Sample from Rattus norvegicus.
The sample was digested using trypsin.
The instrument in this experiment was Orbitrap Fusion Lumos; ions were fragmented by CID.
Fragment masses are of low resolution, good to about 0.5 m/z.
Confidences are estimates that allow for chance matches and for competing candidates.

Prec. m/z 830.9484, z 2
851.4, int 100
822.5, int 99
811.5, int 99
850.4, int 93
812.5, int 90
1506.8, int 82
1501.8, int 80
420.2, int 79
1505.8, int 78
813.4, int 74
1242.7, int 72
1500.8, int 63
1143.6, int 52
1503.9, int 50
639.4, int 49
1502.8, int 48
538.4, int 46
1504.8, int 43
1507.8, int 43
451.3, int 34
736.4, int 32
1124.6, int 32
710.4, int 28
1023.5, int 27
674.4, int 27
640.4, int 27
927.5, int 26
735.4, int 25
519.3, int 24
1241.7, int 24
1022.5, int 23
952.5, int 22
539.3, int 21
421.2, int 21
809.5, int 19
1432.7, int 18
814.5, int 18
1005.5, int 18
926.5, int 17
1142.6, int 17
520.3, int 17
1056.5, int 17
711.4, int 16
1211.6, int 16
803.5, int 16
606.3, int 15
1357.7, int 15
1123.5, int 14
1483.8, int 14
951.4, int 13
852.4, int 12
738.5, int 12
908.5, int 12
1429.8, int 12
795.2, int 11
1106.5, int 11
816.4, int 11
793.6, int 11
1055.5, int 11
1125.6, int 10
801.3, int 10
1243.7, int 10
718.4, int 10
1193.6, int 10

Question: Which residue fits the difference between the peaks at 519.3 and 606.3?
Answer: Gap of 87.0 observed, consistent with residue mass 87.0 for serine (S).

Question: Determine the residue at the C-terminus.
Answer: K, that is, lysine.

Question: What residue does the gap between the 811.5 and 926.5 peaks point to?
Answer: The residue mass of aspartate (D) is 115.0, which matches the gap of 115.0.

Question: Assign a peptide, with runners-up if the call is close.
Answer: (tmtpro)-DVSEDTATSK(tmtpro)
P(correct): 0.99

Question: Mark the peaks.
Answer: 451.3 y1, 538.4 y2, 639.4 y3, 710.4 y4, 811.5 y5, 926.5 y6, 1055.5 y7, 1142.6 y8, 1241.7 y9, 420.2 b1, 519.3 b2, 606.3 b3, 735.4 b4, 850.4 b5, 951.4 b6, 1022.5 b7, 1123.5 b8, 908.5 y6-H2O, 421.2 b1 13C, 539.3 y2 13C, 640.4 y3 13C, 711.4 y4 13C

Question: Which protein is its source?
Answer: Similar to RalBP1 associated Eps domain containing protein 2 (RalBP1-interacting protein 2) (Predicted) (Reps2, A6K2P2), residues 428 to 437.